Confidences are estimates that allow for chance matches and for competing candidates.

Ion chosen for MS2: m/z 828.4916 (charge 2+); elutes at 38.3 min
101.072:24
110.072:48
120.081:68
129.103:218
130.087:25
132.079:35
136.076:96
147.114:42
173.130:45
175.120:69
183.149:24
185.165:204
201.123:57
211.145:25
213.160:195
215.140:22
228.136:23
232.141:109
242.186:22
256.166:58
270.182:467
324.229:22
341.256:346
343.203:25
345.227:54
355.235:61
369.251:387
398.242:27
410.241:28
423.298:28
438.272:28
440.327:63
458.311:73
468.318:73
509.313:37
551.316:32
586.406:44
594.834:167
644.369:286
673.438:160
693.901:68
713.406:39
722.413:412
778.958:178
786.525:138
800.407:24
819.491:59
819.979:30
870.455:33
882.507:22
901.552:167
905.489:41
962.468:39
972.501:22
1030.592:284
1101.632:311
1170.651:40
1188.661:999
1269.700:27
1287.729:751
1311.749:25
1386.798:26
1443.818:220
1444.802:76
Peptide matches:
1) VLGVVSAEDISKLIGR 99%
Modified residues: none
Bond coverage: 15 of 15
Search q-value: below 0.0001
Observed mass: 1654.969 Da
Marked peaks: 175.120 y1; 232.141 y2; 345.227 y3; 458.311 y4; 586.406 y5; 673.438 y6; 786.525 y7; 901.552 y8; 1030.592 y9; 1101.632 y10; 551.316 y10++; 1188.661 y11; 594.834 y11++; 1287.729 y12; 644.369 y12++; 1386.798 y13; 693.901 y13++; 1443.818 y14; 722.413 y14++; 778.958 y15++; 213.160 b2; 270.182 b3; 369.251 b4; 468.318 b5; 870.455 b9; 1311.749 b13; 1170.651 y11-H2O; 713.406 y14-H2O++; 185.165 a2; 242.186 a3; 341.256 a4; 440.327 a5; 819.491 precursor-H2O++; 819.979 precursor-NH3++; 173.130 internal IS-CO; 201.123 internal IS; 256.166 internal GVV

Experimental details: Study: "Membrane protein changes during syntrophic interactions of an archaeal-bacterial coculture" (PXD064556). Species in the dataset: Nitratidesulfovibrio vulgaris str. Hildenborough and Methanococcus maripaludis S2. The sample: treatment: monoculture; material: whole cells; medium: CCMA medium, anaerobic, 37 °C; time: stationary phase. The protein sample was treated with trypsin for digestion. Precursors were fragmented using HCD; instrument: Orbitrap Exploris 480.